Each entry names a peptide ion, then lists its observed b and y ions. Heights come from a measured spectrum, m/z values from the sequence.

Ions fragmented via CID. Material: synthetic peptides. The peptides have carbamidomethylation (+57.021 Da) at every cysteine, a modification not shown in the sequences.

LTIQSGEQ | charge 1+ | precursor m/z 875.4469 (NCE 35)
328.223 21 b3
333.140 21 y3
420.173 323 y4
456.282 250 b4
543.314 156 b5
548.231 520 y5
600.335 125 b6
661.315 437 y6
729.378 999 b7
762.363 31 y7

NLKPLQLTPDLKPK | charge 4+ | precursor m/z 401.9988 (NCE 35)
200.795 20 y5³⁺
228.134 120 b2
243.176 360 y4²⁺
244.166 50 y2
283.687 20 b5²⁺
304.524 50 y8³⁺
347.716 170 b6²⁺
349.216 280 y6²⁺
372.261 20 y3
384.904 20 y10³⁺
417.255 120 y11³⁺
454.782 170 b8²⁺
456.282 819 y8²⁺
459.954 999 y12³⁺
485.345 10 y4
486.961 180 b13³⁺
497.648 250 y13³⁺
520.311 60 y9²⁺
560.822 60 b10²⁺
566.366 40 b5
600.372 20 y5
625.379 60 y11²⁺
681.411 20 b12²⁺
694.425 20 b6
697.424 90 y6
908.556 20 b8

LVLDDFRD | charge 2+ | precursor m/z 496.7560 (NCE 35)
213.160 260 b2
326.244 50 b3
390.680 80 y6²⁺
430.237 80 b7²⁺
437.214 60 y3
440.214 10 y7²⁺
441.271 30 b4
552.241 50 y4
556.298 30 b5
667.268 190 y5
780.352 999 y6
879.421 20 y7

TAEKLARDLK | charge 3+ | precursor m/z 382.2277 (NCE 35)
130.602 10 y2²⁺
147.113 20 y1
173.092 30 b2
260.197 240 y2
358.227 10 y6²⁺
422.274 30 y7²⁺
443.243 999 b8²⁺
486.795 210 y8²⁺
499.785 30 b9²⁺
522.314 50 y9²⁺

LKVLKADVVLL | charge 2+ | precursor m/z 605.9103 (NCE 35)
242.186 70 b2
245.186 130 y2
341.255 50 b3
344.254 20 y3
384.753 30 b7²⁺
434.287 20 b8²⁺
443.323 10 y4
454.339 180 b4
483.821 190 b9²⁺
485.321 10 y9²⁺
540.363 999 b10²⁺
549.368 70 y10²⁺
558.350 20 y5
582.434 100 b5
653.471 40 b6
757.482 60 y7
768.498 60 b7
867.566 130 b8
870.566 100 y8
966.635 420 b9
969.634 250 y9
1079.719 40 b10

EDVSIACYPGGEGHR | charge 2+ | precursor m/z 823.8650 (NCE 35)
312.178 20 y2
344.145 20 b3
369.199 70 y3
431.177 20 b4
498.242 100 y4
516.719 40 y9²⁺
544.261 40 b5
552.238 60 y10²⁺
555.263 40 y5
608.780 60 y11²⁺
612.285 70 y6
615.298 40 b6
652.296 220 y12²⁺
701.830 420 y13²⁺
709.338 999 y7
759.344 60 y14²⁺
775.329 50 b7
872.401 390 y8
938.392 140 b8
1032.432 509 y9
1035.445 10 b9
1103.469 769 y10
1149.488 20 b11
1216.553 90 y11
1278.531 30 b12
1303.585 50 y12
1472.611 60 b14

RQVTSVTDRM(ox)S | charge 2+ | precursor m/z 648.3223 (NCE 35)
409.186 285 y3
522.283 428 b9²⁺
595.801 143 b10²⁺
887.458 999 b8

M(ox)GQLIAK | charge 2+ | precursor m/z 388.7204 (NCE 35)
147.113 285 y1
205.064 143 b2
218.150 999 y2
331.234 357 y3
333.123 285 b3
444.318 428 y4
446.207 214 b4
559.291 428 b5
572.377 214 y5
629.398 357 y6
630.328 428 b6

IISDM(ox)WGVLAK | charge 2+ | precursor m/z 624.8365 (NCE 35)
218.150 20 y2
227.175 150 b2
314.207 20 b3
331.234 70 y3
410.723 10 y7²⁺
429.234 10 b4
430.302 20 y4
468.236 50 y8²⁺
487.324 50 y5
511.752 210 y9²⁺
568.294 110 y10²⁺
576.270 70 b5
673.403 60 y6
762.349 70 b6
819.371 30 b7
820.439 70 y7
918.439 80 b8
935.466 60 y8
1022.498 999 y9
1031.523 50 b9
1102.560 60 b10
1135.582 10 y10

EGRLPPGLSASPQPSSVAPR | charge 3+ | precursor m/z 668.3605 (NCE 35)
272.172 50 y2
343.172 110 b3
357.201 80 y7²⁺
410.737 70 b8²⁺
442.277 30 y4
454.253 80 b9²⁺
456.257 70 b4
469.756 729 y9²⁺
489.772 220 b10²⁺
513.272 260 y10²⁺
529.309 70 y5
533.288 999 b11²⁺
548.791 30 y11²⁺
553.309 20 b5
581.814 30 b12²⁺
592.307 50 y12²⁺
616.341 40 y6
645.844 320 b13²⁺
650.362 150 b6
694.370 10 b14²⁺
707.383 20 b7
713.394 749 y7
725.886 20 y15²⁺
737.886 40 b15²⁺
774.412 90 y16²⁺
781.402 20 b16²⁺
820.468 140 b8
830.954 140 y17²⁺
841.453 110 y8
866.455 190 b18²⁺
907.500 70 b9
914.981 30 b19²⁺
937.516 30 y19²⁺
938.505 799 y9
978.537 140 b10
1025.537 150 y10
1065.569 500 b11
1096.575 20 y11
1183.607 20 y12
1290.680 40 b13

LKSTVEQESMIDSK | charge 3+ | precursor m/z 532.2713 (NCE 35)
175.090 20 y3²⁺
234.145 320 y2
242.186 170 b2
297.152 20 y5²⁺
329.218 130 b3
340.668 80 y6²⁺
349.172 280 y3
393.721 190 b7²⁺
405.189 40 y7²⁺
430.266 50 b4
458.243 529 b8²⁺
462.256 500 y4
469.218 220 y8²⁺
501.759 240 b9²⁺
567.279 100 b10²⁺
583.274 70 y10²⁺
593.296 370 y5
623.821 110 b11²⁺
633.798 40 y11²⁺
658.377 300 b6
677.314 310 y12²⁺
680.328 879 y6
681.334 999 b12²⁺
724.851 50 b13²⁺
741.361 80 y13²⁺
786.436 100 b7
809.371 330 y7
915.478 70 b8
937.430 70 y8
1002.510 30 b9

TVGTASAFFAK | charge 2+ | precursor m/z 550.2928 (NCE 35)
201.123 160 b2
258.145 10 b3
359.193 40 b4
365.218 20 y3
430.230 30 b5
450.235 30 y9²⁺
499.769 20 y10²⁺
512.287 30 y4
583.324 40 y5
588.299 10 b7
670.356 120 y6
741.393 140 y7
842.441 40 y8
882.436 30 b9
899.462 999 y9